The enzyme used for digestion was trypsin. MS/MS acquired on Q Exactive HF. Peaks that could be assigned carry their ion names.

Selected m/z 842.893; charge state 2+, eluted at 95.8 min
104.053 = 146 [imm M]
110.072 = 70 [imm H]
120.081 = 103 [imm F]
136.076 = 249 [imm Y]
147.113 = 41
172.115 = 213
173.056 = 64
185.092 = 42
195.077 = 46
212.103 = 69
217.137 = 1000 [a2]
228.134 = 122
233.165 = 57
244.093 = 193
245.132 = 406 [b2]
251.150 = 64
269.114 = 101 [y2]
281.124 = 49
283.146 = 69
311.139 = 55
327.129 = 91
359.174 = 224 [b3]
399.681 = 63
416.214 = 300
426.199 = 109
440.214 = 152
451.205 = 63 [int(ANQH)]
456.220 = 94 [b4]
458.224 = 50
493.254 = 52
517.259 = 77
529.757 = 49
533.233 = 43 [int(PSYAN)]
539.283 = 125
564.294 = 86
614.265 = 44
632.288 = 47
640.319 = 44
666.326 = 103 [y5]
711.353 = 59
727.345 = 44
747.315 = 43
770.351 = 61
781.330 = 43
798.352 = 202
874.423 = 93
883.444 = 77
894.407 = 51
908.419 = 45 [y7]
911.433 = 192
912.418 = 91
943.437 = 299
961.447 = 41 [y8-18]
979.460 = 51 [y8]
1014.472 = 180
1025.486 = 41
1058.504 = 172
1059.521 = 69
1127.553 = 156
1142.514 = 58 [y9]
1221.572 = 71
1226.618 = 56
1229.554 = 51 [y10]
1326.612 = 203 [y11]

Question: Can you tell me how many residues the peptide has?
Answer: Residues: 14.

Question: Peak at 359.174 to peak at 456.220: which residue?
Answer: It works out to 97.046, which fits proline (P) (residue mass 97.053).

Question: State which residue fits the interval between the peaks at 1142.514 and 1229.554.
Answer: Taking the difference yields 87.040, in agreement with serine (S), residue mass 87.032.

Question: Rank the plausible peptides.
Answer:
1. MLNPSYANQHLFYS (secure, 99%)
Likely also present: DGALTVIAPVDDTPGDK, 2+, precursor 842.42. Ions: 147.113 [y1], 173.056 [b2], 244.093 [b3], 416.214 [y4], 458.224 [b5], 517.259 [y5], 632.288 [y6], 747.315 [y7], 943.437 [y9], 1014.472 [y10], 1127.553 [y11], 1226.618 [y12]